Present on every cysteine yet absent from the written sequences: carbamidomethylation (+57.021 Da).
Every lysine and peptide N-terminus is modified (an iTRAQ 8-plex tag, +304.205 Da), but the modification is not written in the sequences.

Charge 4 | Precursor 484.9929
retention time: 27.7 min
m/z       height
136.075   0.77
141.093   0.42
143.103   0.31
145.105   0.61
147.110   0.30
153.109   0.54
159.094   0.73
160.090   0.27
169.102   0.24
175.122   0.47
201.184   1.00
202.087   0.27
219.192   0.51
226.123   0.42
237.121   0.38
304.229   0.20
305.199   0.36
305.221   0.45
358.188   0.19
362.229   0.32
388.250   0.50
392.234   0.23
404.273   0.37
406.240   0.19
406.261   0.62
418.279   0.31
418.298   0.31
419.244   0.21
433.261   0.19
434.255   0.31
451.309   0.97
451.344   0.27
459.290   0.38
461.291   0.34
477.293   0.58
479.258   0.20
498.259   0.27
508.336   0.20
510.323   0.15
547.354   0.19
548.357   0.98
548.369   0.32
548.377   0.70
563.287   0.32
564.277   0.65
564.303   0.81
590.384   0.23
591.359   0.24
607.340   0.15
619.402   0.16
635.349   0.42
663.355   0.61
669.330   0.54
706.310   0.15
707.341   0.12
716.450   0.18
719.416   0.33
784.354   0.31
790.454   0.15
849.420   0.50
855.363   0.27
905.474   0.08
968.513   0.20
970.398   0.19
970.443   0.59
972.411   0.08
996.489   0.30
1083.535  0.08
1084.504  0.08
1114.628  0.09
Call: TALTYIDADGNWHR
How sure: 0.50
Also possible: TAITYIDADGNWHR (0.50)
Precursor neutral mass: 1935.942 Da
Explained peaks (top candidate): 136.075 imm Y, 159.094 imm W, 175.122 y(1), 406.261 b(1), 459.290 b(2)-H2O, 477.293 b(2), 498.259 y(3), 590.384 b(3), 669.330 y(5), 784.354 y(6), 970.398 y(8)

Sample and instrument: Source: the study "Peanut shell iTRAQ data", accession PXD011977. The sample was obtained from Arachis hypogaea. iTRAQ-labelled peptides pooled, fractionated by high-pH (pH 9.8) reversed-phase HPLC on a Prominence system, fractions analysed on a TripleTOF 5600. Conditions of this sample: run type: fraction series; material: shell; extract: high-pH reversed-phase peptide fraction; itraq channels: mixed treatment conditions. Digestion protease: trypsin. Instrument: TripleTOF 5600.